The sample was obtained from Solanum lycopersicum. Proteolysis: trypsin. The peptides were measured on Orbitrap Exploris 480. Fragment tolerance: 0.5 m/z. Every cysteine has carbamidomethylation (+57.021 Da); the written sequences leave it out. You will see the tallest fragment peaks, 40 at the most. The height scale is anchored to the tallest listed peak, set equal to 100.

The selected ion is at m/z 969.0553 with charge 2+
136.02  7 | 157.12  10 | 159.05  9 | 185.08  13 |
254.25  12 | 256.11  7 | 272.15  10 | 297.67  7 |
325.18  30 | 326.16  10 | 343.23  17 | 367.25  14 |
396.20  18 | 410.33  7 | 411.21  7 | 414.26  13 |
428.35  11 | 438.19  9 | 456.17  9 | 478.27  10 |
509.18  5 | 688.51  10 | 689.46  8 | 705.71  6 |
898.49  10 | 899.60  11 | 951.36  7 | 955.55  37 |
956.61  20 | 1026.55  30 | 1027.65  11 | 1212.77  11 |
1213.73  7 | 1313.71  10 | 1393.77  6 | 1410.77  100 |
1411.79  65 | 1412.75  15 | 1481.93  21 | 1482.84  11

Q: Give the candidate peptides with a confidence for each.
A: AIASIAPTWAGPLPIVFGR
Estimated probability: 99%

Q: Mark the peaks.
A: 478.27: y4; 688.51: y6; 898.49: y8; 955.55: y9; 1026.55: y10; 1212.77: y11; 1313.71: y12; 1410.77: y13; 705.71: y13^2; 1481.93: y14; 185.08: b2; 256.11: b3; 343.23: b4; 456.17: b5; 1393.77: y13-NH3; 325.18: b4-H2O; 438.19: b5-H2O; 509.18: b6-H2O; 428.35: a5; 157.12: a2 or y1-H2O; 159.05: imm(W); 956.61: y9 isotope; 1027.65: y10 isotope; 1213.73: y11 isotope; 1411.79: y13 isotope; 1482.84: y14 isotope

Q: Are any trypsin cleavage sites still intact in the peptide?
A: No missed cleavages.

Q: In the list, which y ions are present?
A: y4, y6, y8, y9, y10, y11, y12, y13 and y14.

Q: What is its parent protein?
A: AB hydrolase-1 domain-containing protein (LOC101264913, A0A3Q7FR95), residues 191 to 209.

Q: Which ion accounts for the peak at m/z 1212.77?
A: The identity of the m/z 1212.77 peak is y11: the last 11 residues (WAGPLPIVFGR), charge 1+.